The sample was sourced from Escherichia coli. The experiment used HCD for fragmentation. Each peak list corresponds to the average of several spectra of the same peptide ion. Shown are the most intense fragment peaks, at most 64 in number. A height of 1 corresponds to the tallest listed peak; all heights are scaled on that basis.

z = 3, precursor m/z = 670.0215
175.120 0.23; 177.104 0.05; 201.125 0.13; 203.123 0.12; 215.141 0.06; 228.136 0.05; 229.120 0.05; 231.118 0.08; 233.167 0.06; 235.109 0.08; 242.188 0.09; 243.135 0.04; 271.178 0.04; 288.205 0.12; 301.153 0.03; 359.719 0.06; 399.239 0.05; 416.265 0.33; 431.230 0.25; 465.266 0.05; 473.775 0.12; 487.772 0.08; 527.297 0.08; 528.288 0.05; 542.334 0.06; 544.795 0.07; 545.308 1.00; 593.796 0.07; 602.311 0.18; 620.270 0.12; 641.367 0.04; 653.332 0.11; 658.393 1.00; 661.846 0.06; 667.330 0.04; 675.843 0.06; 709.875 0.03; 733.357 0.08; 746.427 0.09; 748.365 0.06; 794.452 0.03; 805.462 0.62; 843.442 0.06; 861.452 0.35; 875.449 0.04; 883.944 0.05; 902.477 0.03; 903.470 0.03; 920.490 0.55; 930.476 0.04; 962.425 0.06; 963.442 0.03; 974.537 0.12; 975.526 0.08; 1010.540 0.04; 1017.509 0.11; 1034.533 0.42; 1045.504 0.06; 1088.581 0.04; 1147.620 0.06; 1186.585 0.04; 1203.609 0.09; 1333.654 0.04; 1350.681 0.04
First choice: LKKGDGFDLNDFLEQLR
Match confidence: confident
Mods: none; Formula: C90H142N24O28; Explained intensity: 83%; Bonds covered: 12 of 16
Fragment annotation: y1 +R (175.120); y2 +L (288.205); y3 +Q (416.265); y4 +E (545.308); y5 +L (658.393); y6 +F (805.462); y7 +D (920.490); y8 +N (1034.533); y9 +L (1147.620); y15++ (883.944); b2 +LK (242.188); b5 +KGD (542.334); b7 +GF (746.427); b8 +D (861.452); b8++ (431.230); b9 +L (974.537); b9++ (487.772); b10 +N (1088.581); b10++ (544.795); b11 +D (1203.609); b11++ (602.311); b12 +F (1350.681); b12++ (675.843); y2-NH3 (271.178); y3-NH3 (399.239); y4-H2O (527.297); y5-NH3 (641.367); y7-H2O (902.477); y7-NH3 (903.470); y8-NH3 (1017.509); b8-H2O (843.442); b11-NH3 (1186.585); b11-NH3++ (593.796); b12-NH3 (1333.654); b12-NH3++ (667.330); int(DL-CO) (201.125); int(LE-CO) (215.141); int(LN) (228.136); int(DL) (229.120); int(LE) (243.135); int(KGD) (301.153); b9 13C (975.526)